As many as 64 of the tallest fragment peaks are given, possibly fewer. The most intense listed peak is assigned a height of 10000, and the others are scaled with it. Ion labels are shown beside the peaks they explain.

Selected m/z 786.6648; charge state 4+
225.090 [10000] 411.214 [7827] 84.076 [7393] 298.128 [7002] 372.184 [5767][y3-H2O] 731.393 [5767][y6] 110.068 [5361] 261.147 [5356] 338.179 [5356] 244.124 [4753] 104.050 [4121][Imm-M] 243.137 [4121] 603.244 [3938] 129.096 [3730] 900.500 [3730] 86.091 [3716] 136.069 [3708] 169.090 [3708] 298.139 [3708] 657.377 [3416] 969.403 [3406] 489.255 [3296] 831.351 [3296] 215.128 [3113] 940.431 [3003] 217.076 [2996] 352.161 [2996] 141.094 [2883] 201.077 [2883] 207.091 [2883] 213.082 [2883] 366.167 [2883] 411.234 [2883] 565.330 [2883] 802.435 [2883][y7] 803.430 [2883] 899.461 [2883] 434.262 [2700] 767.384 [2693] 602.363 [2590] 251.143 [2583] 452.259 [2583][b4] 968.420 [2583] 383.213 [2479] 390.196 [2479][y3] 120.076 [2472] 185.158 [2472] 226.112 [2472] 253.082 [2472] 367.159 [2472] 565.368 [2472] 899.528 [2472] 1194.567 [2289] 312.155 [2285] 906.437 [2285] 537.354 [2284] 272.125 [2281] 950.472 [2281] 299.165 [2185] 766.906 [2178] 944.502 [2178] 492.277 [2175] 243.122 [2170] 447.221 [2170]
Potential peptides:
* KVSHLPDDQFLDHIIQLGGMPAELVENK - 0.60

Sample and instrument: This one is from Bacillus subtilis. Sample details: extract: phosphopeptide enrichment. Enzyme: trypsin. What were the spectra measured on? TripleTOF 5600.